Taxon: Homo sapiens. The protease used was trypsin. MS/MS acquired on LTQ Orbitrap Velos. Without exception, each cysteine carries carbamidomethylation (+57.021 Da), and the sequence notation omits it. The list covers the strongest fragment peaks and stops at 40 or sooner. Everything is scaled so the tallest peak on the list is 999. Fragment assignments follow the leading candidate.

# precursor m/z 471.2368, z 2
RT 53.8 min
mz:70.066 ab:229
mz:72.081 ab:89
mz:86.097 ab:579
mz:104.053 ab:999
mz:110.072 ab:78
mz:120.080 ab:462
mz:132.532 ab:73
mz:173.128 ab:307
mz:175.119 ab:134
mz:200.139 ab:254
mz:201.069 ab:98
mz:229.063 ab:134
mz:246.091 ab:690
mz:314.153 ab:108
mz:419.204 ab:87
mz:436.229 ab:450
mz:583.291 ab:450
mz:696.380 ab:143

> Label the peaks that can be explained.
86.097 is imm L/I, 104.053 is imm M, 120.080 is imm F, 175.119 is y1, 229.063 is b2-NH3, 246.091 is b2, 419.204 is y4-NH3, 436.229 is y4, 583.291 is y5, 696.380 is y6

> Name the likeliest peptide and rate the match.
MNIFGGFR (confidence 0.99)

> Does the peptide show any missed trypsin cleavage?
Missed cleavages: none.